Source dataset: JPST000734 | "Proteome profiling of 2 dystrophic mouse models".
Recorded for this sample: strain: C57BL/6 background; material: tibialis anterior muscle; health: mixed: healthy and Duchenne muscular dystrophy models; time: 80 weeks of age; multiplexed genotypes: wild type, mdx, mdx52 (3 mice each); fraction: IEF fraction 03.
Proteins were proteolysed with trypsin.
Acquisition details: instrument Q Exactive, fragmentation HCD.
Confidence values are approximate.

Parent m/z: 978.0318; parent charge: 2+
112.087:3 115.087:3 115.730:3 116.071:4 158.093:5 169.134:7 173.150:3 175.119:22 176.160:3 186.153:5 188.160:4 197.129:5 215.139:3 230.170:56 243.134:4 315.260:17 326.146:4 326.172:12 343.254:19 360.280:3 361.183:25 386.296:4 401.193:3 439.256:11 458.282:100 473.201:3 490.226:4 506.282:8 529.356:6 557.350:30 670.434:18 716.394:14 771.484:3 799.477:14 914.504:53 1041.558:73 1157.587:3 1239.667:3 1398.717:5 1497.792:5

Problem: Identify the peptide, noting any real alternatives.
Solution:
1. (+229.16)-LDVLEDPVELIEGER | 99%

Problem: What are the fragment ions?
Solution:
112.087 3 immonium R-NH3
115.087 3 ?
115.730 3 ?
116.071 4 ?
158.093 5 y1-NH3
169.134 7 PV-CO internal
173.150 3 ?
175.119 22 y1
176.160 3 ?
186.153 5 ?
188.160 4 ?
197.129 5 PV internal
215.139 3 LE-CO internal
230.170 56 whole tag
243.134 4 LE internal
315.260 17 a1
326.146 4 ?
326.172 12 PVE internal
343.254 19 b1
360.280 3 ?
361.183 25 y3
386.296 4 ?
401.193 3 ?
439.256 11 PVEL internal
458.282 100 b2
473.201 3 y4-NH3
490.226 4 y4
506.282 8 ?
529.356 6 a3
557.350 30 b3
670.434 18 b4
716.394 14 y6
771.484 3 a5
799.477 14 b5
914.504 53 b6
1041.558 73 y9
1157.587 3 ?
1239.667 3 b9
1398.717 5 y12
1497.792 5 y13

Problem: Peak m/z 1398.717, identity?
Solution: The annotation at m/z 1398.717 is y12, which stands for the last 12 residues (LEDPVELIEGER), charge 1+.

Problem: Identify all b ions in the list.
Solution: b1, b2, b3, b4, b5, b6 and b9.

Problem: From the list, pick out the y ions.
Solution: y1, y3, y4, y6, y9, y12 and y13.

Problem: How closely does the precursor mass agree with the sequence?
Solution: Calculated m/z: 978.0304; error: +1.5 ppm.